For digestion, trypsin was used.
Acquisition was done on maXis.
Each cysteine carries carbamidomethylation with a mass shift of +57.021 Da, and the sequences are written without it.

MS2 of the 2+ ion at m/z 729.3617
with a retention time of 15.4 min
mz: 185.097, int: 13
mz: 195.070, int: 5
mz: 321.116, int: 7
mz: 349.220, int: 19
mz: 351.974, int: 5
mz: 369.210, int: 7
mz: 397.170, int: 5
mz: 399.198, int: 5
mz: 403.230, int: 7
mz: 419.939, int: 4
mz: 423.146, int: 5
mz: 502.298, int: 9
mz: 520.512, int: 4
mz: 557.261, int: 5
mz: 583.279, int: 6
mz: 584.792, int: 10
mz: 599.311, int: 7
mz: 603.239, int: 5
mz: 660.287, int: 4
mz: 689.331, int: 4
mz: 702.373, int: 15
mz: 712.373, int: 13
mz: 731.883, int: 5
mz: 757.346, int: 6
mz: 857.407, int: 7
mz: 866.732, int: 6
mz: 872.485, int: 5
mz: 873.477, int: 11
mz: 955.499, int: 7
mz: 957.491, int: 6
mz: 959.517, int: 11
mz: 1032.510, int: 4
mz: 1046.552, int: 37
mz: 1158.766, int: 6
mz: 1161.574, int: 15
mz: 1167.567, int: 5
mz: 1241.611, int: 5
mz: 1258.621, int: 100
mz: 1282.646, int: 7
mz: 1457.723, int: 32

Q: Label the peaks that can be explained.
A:
- 403.230: y3
- 502.298: y4
- 702.373: y6
- 872.485: y8
- 959.517: y9
- 1046.552: y10
- 1161.574: y11
- 1241.611: y12-NH3
- 1258.621: y12
- 1457.723: precursor

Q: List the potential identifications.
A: AQPDSSGLAEVLDR
Chance of being right: 99%

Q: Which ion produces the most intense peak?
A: The ion observed at m/z 1258.621 is y12. It represents the last 12 residues (PDSSGLAEVLDR), charge 1+.

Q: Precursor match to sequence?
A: With a calculated m/z of 729.3652, the error comes to -4.8 ppm.